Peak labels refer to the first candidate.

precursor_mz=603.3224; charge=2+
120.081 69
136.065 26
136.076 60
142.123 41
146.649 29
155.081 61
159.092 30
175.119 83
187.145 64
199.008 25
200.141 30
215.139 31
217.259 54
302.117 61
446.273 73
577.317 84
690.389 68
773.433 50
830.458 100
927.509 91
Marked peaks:
* 175.119 = y1
* 187.145 = a2
* 215.139 = b2
* 302.117 = PGM(ox) internal
* 446.273 = y4
* 577.317 = y5
* 773.433 = y7-CH4SO
* 830.458 = y8-CH4SO
* 927.509 = y9-CH4SO
Proposed peptide: ITPGM(ox)LMASLR (prob. 98%)
PTMs: oxidation on M5
Formula: C51H92N14O15S2
Precursor error: -0.5 ppm
Intensity explained: 56%
Backbone bonds with an ion: 4 of 10
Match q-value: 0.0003
From protein: Dihydroxy-acid dehydratase (ilvD, B4F1U3)
Residues: 125-135
Protein's organism: Proteus mirabilis

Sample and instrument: Species listed for the study: Candida albicans and Proteus mirabilis HI4320. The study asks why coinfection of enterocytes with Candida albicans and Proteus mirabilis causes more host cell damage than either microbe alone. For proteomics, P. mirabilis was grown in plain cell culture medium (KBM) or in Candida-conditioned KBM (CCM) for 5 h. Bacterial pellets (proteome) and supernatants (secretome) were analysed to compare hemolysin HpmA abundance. Conditions of this sample: strain: HI4320; medium: KBM cell culture medium; treatment: none (unconditioned medium); time: 5 h. Cleaved with trypsin. The spectra were recorded on Q Exactive HF.